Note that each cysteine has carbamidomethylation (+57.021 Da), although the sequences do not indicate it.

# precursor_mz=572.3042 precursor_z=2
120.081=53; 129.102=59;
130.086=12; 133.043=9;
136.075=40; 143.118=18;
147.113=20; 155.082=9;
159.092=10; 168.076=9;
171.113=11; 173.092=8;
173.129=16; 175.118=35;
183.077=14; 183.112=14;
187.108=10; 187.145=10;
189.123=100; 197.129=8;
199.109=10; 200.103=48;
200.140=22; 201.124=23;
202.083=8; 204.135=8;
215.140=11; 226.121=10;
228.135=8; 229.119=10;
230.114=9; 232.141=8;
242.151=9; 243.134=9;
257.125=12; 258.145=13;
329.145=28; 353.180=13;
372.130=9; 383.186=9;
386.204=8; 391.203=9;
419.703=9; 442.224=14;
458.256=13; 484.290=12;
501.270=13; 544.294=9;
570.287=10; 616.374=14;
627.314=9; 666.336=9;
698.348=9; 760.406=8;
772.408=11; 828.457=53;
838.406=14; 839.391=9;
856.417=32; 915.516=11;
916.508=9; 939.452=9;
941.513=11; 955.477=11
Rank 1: AQELQQTGVLG
Certainty: almost certain
Alternative assignments: none
Mods: none
Monoisotopic mass: 1142.5932 Da
Precursor error: +0.6 ppm
Bond coverage: 7 of 10
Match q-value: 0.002
Organism: Homo sapiens
Precursor neutral mass: 1142.594 Da
Cleavage: one end was not made by the enzyme
Order not shown by the fragments: A1-Q2, T7-G8, L10-G11
Peak annotations: 189.12 y2 | 200.10 b2 | 329.15 b3 | 442.22 b4 | 570.29 b5 | 698.35 b6 | 856.42 b8 | 955.48 b9 | 171.11 y2-H2O | 183.08 b2-NH3 | 838.41 b8-H2O | 839.39 b8-NH3 | 258.15 internal-TGV | 386.20 internal-QTGV

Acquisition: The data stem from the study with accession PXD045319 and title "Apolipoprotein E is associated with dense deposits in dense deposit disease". Sample: Homo sapiens. Conditions of this sample: material: laser-microdissected glomeruli (FFPE kidney biopsy). The proteins underwent trypsin digestion.